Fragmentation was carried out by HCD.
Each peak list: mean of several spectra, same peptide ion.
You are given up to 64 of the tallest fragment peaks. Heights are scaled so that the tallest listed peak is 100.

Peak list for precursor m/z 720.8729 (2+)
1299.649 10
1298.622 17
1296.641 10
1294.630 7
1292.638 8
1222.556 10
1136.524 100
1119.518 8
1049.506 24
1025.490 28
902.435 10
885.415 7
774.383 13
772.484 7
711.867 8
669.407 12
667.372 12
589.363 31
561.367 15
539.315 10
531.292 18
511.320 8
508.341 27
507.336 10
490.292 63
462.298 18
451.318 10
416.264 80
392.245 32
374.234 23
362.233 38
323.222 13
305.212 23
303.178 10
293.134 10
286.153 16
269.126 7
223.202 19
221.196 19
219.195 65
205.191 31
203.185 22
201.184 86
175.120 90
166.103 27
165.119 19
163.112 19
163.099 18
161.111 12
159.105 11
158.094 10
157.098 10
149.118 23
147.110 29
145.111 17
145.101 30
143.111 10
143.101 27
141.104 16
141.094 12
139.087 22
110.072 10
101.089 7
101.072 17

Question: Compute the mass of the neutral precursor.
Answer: Subtract 1.00728 from the m/z and multiply the result by 2: 1439.731 Da.

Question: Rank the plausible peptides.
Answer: {"[iTRAQ8plex]-SFQNEDLQR": "99%"}

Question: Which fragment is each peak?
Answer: 101.072 = Imm-Q, 158.094 = y1-NH3+, 175.120 = y1+, 286.153 = y2-NH3+, 303.178 = y2+, 305.212 = intact tag, 392.245 = b1+, 416.264 = y3+, 511.320 = a2+, 531.292 = y4+, 539.315 = b2+, 667.372 = b3+, 711.867 = precursor-H2O++, 774.383 = y6+, 885.415 = y7-NH3+, 902.435 = y7+, 1025.490 = b6+, 1049.506 = y8+